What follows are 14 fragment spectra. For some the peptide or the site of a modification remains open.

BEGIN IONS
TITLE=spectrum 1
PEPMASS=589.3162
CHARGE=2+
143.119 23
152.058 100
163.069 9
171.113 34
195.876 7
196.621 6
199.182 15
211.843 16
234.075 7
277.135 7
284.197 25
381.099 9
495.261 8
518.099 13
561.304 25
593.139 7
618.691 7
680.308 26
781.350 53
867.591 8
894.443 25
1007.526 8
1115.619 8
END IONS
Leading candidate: AVIITGGSSGMGK [0.90]
Peak annotations: 680.308 -> y8, 781.350 -> y9, 894.443 -> y10, 1007.526 -> y11, 171.113 -> b2, 284.197 -> b3, 495.261 -> y11-H2O(2+), 143.119 -> a2

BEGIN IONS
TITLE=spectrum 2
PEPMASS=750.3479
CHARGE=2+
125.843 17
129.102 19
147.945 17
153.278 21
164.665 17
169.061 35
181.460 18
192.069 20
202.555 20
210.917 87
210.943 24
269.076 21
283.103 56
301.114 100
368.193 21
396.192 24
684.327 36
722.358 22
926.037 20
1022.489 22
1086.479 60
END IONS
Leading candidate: EGNIGVMDYM[Oxidation]NIK [0.55]; or EGNIGVM[Oxidation]DYMNIK [0.30]
Localization is not certain.
Peak annotations for the leading candidate: 684.327 -> y5, 1086.479 -> y9, 301.114 -> b3, 129.102 -> y1-H2O, 169.061 -> b2-H2O, 283.103 -> b3-H2O, 396.192 -> b4-H2O

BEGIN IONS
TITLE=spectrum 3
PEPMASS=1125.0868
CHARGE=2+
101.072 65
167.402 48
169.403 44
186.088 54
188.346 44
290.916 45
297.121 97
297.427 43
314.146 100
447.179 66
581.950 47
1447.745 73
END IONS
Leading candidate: QGQFQTLSTGLQTLVEEIEK [0.60]; or other [0.40]
Peak annotations: 186.088 -> b2, 314.146 -> b3, 297.121 -> b3-NH3, 101.072 -> a1

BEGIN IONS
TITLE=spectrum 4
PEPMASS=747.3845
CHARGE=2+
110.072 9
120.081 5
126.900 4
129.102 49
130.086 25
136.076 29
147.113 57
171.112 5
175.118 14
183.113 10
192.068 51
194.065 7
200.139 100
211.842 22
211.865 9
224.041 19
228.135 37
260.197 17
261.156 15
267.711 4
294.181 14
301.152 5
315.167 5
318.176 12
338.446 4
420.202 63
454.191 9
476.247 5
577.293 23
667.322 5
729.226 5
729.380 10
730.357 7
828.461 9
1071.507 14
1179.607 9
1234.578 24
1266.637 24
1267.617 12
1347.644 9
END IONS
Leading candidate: NLSDEGDRLAYIK [0.90]
Peak annotations: 147.113 -> y1, 260.197 -> y2, 1179.607 -> y10, 1266.637 -> y11, 228.135 -> b2, 315.167 -> b3, 1071.507 -> b10, 1234.578 -> b11, 1347.644 -> b12, 129.102 -> y1-H2O, 130.086 -> y1-NH3, 200.139 -> a2, 136.076 -> imm. Y

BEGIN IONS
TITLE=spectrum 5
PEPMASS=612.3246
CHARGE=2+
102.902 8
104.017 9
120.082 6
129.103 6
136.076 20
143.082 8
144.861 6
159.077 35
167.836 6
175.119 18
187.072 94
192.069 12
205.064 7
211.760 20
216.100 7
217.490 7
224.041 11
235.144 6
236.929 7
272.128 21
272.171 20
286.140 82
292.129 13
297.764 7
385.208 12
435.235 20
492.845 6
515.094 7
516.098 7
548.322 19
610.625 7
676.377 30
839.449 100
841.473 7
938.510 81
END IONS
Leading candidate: DAVVYQIYPR [0.99]
Peak annotations: 175.119 -> y1, 272.171 -> y2, 435.235 -> y3, 548.322 -> y4, 676.377 -> y5, 839.449 -> y6, 938.510 -> y7, 187.072 -> b2, 286.140 -> b3, 385.208 -> b4, 159.077 -> a2, 292.129 -> int YQ, 136.076 -> imm. Y

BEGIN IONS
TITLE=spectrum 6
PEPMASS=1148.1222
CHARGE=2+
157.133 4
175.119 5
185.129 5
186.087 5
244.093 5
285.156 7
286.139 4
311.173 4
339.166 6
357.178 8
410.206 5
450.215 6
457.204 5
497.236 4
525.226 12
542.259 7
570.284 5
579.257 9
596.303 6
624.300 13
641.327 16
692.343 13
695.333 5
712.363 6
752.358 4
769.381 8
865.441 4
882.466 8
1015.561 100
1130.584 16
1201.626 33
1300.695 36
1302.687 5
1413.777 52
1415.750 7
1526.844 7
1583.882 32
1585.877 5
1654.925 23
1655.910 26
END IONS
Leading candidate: ALGDANVAGIIVADPLIIETC[+71.0371]R [0.90]
Peak annotations: 175.119 -> y1, 450.215 -> y3, 579.257 -> y4, 692.343 -> y5, 1015.561 -> y8, 1130.584 -> y9, 1201.626 -> y10, 1300.695 -> y11, 1413.777 -> y12, 1583.882 -> y14, 1654.925 -> y15, 185.129 -> b2, 357.178 -> b4, 542.259 -> b6, 641.327 -> b7, 712.363 -> b8, 769.381 -> b9, 882.466 -> b10, 339.166 -> b4-H2O, 410.206 -> b5-H2O, 525.226 -> b6-NH3, 624.300 -> b7-NH3, 695.333 -> b8-NH3, 752.358 -> b9-NH3, 865.441 -> b10-NH3, 157.133 -> a2, 186.087 -> int AN, 244.093 -> int GDA, 285.156 -> int ANV, 286.139 -> int LGD

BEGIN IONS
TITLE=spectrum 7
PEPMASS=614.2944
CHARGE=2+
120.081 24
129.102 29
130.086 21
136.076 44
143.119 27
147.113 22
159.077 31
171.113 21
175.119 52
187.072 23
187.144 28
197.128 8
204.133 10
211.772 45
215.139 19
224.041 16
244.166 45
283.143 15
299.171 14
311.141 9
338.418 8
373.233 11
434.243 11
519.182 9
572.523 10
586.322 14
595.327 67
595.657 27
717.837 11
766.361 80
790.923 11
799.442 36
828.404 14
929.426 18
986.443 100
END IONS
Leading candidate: AGIGYGGSC[+71.0371]FPK [0.90]
Peak annotations: 147.113 -> y1, 244.166 -> y2, 766.361 -> y7, 929.426 -> y8, 986.443 -> y9, 299.171 -> b4, 129.102 -> y1-H2O, 130.086 -> y1-NH3, 120.081 -> imm. F, 136.076 -> imm. Y

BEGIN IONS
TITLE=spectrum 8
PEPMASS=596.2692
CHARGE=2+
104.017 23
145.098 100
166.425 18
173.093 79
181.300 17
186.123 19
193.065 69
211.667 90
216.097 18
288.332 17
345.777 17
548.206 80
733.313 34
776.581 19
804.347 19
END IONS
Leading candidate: TATNAGKPEEC[+71.0371] [0.90]
Peak annotations: 193.065 -> y1, 548.206 -> y4, 173.093 -> b2, 145.098 -> a2, 186.123 -> int GK, 216.097 -> int TN

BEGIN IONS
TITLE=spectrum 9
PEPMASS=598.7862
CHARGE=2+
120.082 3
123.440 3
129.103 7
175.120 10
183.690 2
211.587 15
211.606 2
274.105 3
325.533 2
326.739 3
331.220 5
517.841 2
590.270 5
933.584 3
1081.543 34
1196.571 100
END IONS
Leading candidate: DGTFTNTERR [0.90]
Peak annotations: 175.120 -> y1, 331.220 -> y2, 1081.543 -> y9, 274.105 -> b3, 590.270 -> prec-NH3(2+), 1196.571 -> prec, 120.082 -> imm. F

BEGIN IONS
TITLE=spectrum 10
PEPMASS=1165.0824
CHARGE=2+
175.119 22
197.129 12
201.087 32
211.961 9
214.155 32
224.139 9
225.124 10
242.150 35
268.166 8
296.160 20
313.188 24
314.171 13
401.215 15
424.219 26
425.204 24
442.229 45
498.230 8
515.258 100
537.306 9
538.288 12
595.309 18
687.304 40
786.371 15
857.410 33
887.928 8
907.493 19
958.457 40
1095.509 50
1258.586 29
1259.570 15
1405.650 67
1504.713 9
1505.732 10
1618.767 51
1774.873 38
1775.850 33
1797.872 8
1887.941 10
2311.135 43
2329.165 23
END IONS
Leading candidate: QLAEIGVNVFYHTAVGDNPER [0.99]
Peak annotations: 175.119 -> y1, 401.215 -> y3, 515.258 -> y4, 687.304 -> y6, 786.371 -> y7, 857.410 -> y8, 958.457 -> y9, 1095.509 -> y10, 1258.586 -> y11, 1405.650 -> y12, 1504.713 -> y13, 1618.767 -> y14, 1774.873 -> y16, 887.928 -> y16(2+), 1887.941 -> y17, 242.150 -> b2, 313.188 -> b3, 442.229 -> b4, 498.230 -> y4-NH3, 224.139 -> b2-H2O, 225.124 -> b2-NH3, 296.160 -> b3-NH3, 424.219 -> b4-H2O, 425.204 -> b4-NH3, 537.306 -> b5-H2O, 538.288 -> b5-NH3, 595.309 -> b6-NH3, 907.493 -> b9-NH3, 1797.872 -> b17-NH3, 214.155 -> a2, 2329.165 -> prec, 201.087 -> int AE, 314.171 -> int LAE

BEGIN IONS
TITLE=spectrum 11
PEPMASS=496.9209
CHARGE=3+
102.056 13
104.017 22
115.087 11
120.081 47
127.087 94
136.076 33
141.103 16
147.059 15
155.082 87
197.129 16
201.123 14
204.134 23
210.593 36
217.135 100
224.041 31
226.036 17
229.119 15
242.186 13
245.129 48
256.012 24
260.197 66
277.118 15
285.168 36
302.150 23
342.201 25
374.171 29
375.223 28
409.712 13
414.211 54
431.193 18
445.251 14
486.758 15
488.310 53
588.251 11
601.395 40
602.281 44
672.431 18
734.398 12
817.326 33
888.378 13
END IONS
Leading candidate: RQEC[+71.0371]NDALLDLK [0.90]
Peak annotations: 260.197 -> y2, 375.223 -> y3, 488.310 -> y4, 601.395 -> y5, 672.431 -> y6, 285.168 -> b2, 414.211 -> b3, 588.251 -> b4, 817.326 -> b6, 242.186 -> y2-H2O, 342.201 -> int LLD, 102.056 -> imm. E

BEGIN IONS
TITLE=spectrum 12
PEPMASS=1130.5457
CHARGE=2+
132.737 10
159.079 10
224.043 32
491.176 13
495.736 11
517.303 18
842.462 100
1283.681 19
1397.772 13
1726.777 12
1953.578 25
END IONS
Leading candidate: MTEEMNQIDVQVPEVGDVVK [0.60]; or other [0.40]
Peak annotations: 517.303 -> y5, 842.462 -> y8, 1283.681 -> y12, 491.176 -> b4, 1726.777 -> b15-NH3

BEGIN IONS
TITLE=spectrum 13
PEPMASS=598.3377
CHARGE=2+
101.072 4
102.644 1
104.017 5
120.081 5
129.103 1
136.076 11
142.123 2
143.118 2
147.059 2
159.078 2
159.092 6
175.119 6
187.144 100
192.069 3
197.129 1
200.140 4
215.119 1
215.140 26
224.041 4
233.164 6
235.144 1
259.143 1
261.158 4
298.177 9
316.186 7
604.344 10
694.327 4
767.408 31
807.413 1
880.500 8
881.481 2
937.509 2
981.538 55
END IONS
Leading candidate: TITLYNTLTR [0.99]
Peak annotations: 175.119 -> y1, 604.344 -> y5, 767.408 -> y6, 880.500 -> y7, 981.538 -> y8, 215.140 -> b2, 316.186 -> b3, 807.413 -> b7, 259.143 -> y2-NH3, 197.129 -> b2-H2O, 298.177 -> b3-H2O, 187.144 -> a2, 136.076 -> imm. Y

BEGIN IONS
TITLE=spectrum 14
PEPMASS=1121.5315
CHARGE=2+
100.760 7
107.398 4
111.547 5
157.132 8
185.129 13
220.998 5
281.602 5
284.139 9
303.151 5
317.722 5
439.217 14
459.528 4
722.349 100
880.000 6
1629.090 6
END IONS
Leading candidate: LAESLSASGEFEDAIPWYEK [0.60]; or other [0.40]
Peak annotations: 439.217 -> y3, 722.349 -> y5, 185.129 -> b2, 157.132 -> a2, 284.139 -> int PW

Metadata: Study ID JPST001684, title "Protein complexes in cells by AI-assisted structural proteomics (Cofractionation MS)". In terms of species, the sample is from Bacillus subtilis subsp. subtilis str. 168. Peptides were produced with trypsin as the protease. Spectrometer: Q Exactive.